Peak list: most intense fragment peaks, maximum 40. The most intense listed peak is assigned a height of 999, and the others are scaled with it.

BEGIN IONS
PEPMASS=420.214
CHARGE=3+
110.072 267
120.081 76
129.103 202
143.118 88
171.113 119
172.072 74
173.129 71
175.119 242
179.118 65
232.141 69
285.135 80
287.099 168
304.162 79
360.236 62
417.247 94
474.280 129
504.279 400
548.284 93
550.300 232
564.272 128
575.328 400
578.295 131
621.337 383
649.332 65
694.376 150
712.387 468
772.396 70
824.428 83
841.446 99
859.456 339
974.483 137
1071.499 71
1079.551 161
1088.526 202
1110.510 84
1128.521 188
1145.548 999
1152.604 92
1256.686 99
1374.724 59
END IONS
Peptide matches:
1) LGNDFHTNK[Carbamidomethyl]R (0.75)
Peaks accounted for: 110.072 is imm(H), 120.081 is imm(F), 143.118 is a2, 171.113 is b2, 172.072 is int. GN, 175.119 is y1, 285.135 is int. FH, 287.099 is int. GND, 360.236 is y2, 474.280 is y3, 564.272 is y9-H2O(2+), 575.328 is y4, 694.376 is y5-H2O, 712.387 is y5, 841.446 is y6-H2O, 859.456 is y6, 974.483 is y7, 1071.499 is y8-NH3, 1088.526 is y8, 1128.521 is y9-NH3, 1145.548 is y9

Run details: The sample was sourced from Mus musculus. The proteins had been digested by trypsin. The data come from Q Exactive HF. Fragment peaks have been charge-reduced to 1+ wherever their charge could be determined.